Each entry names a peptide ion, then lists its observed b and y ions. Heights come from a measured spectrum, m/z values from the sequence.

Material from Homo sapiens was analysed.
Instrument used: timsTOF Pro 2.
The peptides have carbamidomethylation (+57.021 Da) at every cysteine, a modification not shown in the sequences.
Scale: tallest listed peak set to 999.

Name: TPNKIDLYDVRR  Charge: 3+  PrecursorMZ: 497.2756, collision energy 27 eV
313.151 162 b3
411.235 375 y6++
430.288 207 y3
441.246 32 b4
468.749 267 y7++
525.291 127 y8++
545.315 274 y4
554.330 124 b5
589.338 480 y9++
646.359 999 y10++
669.357 140 b6
694.886 356 y11++
708.379 178 y5
782.441 92 b7
821.463 255 y6
1049.574 146 y8
1060.531 70 b9

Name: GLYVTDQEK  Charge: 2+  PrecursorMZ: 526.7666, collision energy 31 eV
276.155 160 y2
334.176 59 b3
404.214 367 y3
519.241 686 y4
620.289 999 y5
719.357 698 y6
777.378 248 b7
882.420 384 y7

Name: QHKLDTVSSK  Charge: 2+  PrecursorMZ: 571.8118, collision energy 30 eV
321.177 571 y3
521.293 606 y5
636.320 488 y6
749.404 595 y7
822.447 488 b7
877.499 999 y8
909.479 630 b8

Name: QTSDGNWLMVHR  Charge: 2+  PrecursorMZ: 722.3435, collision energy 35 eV
230.114 202 b2
312.178 339 y2
411.246 488 y3
432.173 416 b4
489.194 59 b5
542.287 999 y4
603.237 262 b6
655.371 476 y5
789.316 166 b7
841.450 315 y6
902.400 280 b8
955.493 268 y7
1012.515 238 y8
1033.441 226 b9
1127.542 357 y9
1132.509 125 b10
1214.573 250 y10
1269.568 333 b11
1315.621 309 y11

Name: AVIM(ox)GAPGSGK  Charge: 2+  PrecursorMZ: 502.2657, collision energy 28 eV
284.197 215 b3
431.232 151 b4
445.241 337 y5
516.278 100 y6
559.291 210 b6
573.299 450 y7
656.344 256 b7
720.334 999 y8
800.397 133 b9
833.419 720 y9
857.419 207 b10